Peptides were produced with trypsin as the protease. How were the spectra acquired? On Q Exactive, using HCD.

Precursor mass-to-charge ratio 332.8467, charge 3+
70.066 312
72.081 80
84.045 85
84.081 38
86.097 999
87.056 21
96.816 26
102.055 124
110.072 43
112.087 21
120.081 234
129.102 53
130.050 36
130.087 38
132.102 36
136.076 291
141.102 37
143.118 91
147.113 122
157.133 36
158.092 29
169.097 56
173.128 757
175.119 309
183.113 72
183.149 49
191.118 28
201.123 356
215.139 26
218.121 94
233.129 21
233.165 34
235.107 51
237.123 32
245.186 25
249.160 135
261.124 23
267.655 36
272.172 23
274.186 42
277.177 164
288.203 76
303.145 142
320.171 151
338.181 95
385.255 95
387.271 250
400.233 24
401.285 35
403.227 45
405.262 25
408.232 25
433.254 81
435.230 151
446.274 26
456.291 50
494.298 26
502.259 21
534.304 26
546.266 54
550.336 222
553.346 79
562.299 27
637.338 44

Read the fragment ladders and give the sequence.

The neutral mass calculated from the precursor m/z 332.8467 and charge 3+ is 995.518 Da.

In the y series, reading runs from the C-terminus and begins at water plus a proton (19.018):
y1 175.119: +156.101 = R
y2 338.181: +163.062 = Y
y3 435.230: +97.049 = P
MH+ minus the last y ion: 561.30 = an unresolved gap

Reading the b ions from the N-terminus, with a proton (1.007) as the start:
b2 320.171: +319.164 = a gap that may be R + Y (this step gives no order)
b3 433.254: +113.083 = L/I
b4 562.299: +129.045 = E
From: last b ion; to: whole peptide (MH+ - H2O); difference: 416.22 = an unresolved gap

Together the steps give [319.164]LEPYR, with each open stretch written as its mass. Mass does not tell L from I, so L stands for either.

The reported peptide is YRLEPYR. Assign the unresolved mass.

319.164: YR, 319.164 by calculation
The whole peptide comes to 995.519 Da, against 995.518 measured.

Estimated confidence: very strong
Fragment assignments:
P immonium 70.066
E-H2O immonium 84.045
L/I immonium 86.097
E immonium 102.055
R-NH3 immonium 112.087
Y immonium 136.076
y1-NH3 158.092
y1 175.119
y3^2 218.121
PY-CO internal 233.129
PY internal 261.124
b2-NH3 303.145
b2 320.171
y2 338.181
a3 405.262
y6-H2O^2 408.232
b3 433.254
y3 435.230
a4 534.304
y4-H2O 546.266
b4 562.299